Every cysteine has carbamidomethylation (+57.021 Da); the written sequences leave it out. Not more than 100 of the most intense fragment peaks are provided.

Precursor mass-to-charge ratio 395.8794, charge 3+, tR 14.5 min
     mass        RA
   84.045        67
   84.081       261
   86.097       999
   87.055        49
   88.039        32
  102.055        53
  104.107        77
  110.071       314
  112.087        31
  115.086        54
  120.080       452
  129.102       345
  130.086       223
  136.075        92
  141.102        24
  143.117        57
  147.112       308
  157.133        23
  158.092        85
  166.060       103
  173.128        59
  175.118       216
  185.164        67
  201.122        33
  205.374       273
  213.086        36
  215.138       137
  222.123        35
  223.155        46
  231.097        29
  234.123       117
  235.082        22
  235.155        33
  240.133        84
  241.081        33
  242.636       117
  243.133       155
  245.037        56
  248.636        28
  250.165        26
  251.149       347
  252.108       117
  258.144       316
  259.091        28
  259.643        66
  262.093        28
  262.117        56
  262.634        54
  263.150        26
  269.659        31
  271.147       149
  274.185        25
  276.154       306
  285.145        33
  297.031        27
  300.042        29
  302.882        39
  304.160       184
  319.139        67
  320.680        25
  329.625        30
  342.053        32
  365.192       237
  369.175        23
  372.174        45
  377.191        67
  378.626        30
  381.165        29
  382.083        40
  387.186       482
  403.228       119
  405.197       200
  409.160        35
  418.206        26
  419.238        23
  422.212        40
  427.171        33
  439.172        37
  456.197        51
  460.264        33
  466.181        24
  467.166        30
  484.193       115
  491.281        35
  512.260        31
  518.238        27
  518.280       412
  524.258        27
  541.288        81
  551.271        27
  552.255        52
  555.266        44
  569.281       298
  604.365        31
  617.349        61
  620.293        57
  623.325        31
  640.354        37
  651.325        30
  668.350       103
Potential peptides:
1) IHNFGVIQ[+0.9840]EK | near certain
Calculated mass: 1184.6190 Da
Precursor error: -2.2 ppm
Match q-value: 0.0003
Species: Mus musculus
Observed mass: 1184.616 Da
Stretches of unproven order: I1-H2
Annotation:
| m/z | ion |
|---|---|
| 86.097 | immonium L/I |
| 387.186 | y3-H2O |
| 120.080 | immonium F |
| 518.280 | y4 |
| 251.149 | b2 |
| 129.102 | y1-H2O |
| 258.144 | y2-H2O |
| 110.071 | immonium H |
| 147.112 | y1 |
| 276.154 | y2 |
| 569.281 | b5 |
| 84.081 | immonium K-NH3 |
| 365.192 | b3 |
| 130.086 | y1-NH3 |
| 405.197 | y3 |
| 243.133 | internal IQ[+0.9840] |
| 215.138 | internal IQ[+0.9840]-CO |
| 234.123 | internal NF-CO |
| 252.108 | internal HN |
| 668.350 | b6 |
| 541.288 | a5 |
| 84.045 | immonium E-H2O |
| 319.139 | internal NFG |
| 259.643 | y4²⁺ |
| 617.349 | y5 |
| 262.117 | internal NF |
| 102.055 | immonium E |
| 552.255 | b5-NH3 |
| 456.197 | internal HNFG |
| 87.055 | immonium N |
| 223.155 | a2 |
| 372.174 | internal IQ[+0.9840]E |
| 640.354 | a6 |
| 285.145 | b5²⁺ |
| 241.081 | internal Q[+0.9840]E-H2O |
| 512.260 | b4 |
| 651.325 | b6-NH3 |
| 231.097 | internal Q[+0.9840]E-CO |
| 259.091 | internal Q[+0.9840]E |
| 551.271 | b5-H2O |
| 418.206 | internal NFGV |

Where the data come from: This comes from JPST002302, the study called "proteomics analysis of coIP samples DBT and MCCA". The analysed material came from Mus musculus. The sample: genotype: wild type; treatment: anti-MCCA antibody pull-down. The digest was prepared with trypsin. MS instrument: Q Exactive | fragmentation: HCD.